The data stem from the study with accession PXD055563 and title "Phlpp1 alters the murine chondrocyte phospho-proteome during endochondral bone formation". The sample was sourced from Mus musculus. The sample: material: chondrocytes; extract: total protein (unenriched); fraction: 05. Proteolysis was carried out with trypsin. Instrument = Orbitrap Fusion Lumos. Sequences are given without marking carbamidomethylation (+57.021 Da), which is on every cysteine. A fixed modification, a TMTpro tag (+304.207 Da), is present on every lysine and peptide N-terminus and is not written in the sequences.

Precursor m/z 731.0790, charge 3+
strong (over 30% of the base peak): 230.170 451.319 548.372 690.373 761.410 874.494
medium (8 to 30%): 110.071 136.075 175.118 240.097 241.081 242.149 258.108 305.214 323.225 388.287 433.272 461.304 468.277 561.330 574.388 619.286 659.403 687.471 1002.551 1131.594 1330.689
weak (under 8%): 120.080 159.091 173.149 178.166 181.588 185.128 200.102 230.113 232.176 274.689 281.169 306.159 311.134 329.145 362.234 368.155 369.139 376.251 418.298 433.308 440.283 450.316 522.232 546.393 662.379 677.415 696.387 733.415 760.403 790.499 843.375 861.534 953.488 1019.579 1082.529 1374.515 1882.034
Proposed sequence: QQEALQEQAALEPK
Estimated confidence: 99%
Modified residues: only the fixed ones | Molecular formula: C83[13C]14H161N21[15N]4O31 | Intensity explained: 65% | Protein match: CDK5 regulatory subunit-associated protein 3 (Cdk5rap3, Q99LM2) | Species: Mus musculus | Observed mass: 2190.215 Da
Ion assignments:
* 185.128 = internal AL
* 200.102 = internal QA
* 230.113 = internal QE-CO
* 240.097 = internal QE-H2O
* 242.149 = internal LQ
* 258.108 = internal QE
* 274.689 = y(2) 2+
* 305.214 = tag ion
* 311.134 = internal QEA-H2O
* 329.145 = internal QEA
* 433.272 = b(1)
* 433.308 = y(1)-H2O
* 451.319 = y(1)
* 548.372 = y(2)
* 561.330 = b(2)
* 659.403 = y(3)-H2O
* 662.379 = a(3)
* 677.415 = y(3)
* 690.373 = b(3)
* 733.415 = a(4)
* 761.410 = b(4)
* 790.499 = y(4)
* 861.534 = y(5)
* 874.494 = b(5)
* 1002.551 = b(6)
* 1131.594 = b(7)
* 1330.689 = b(9)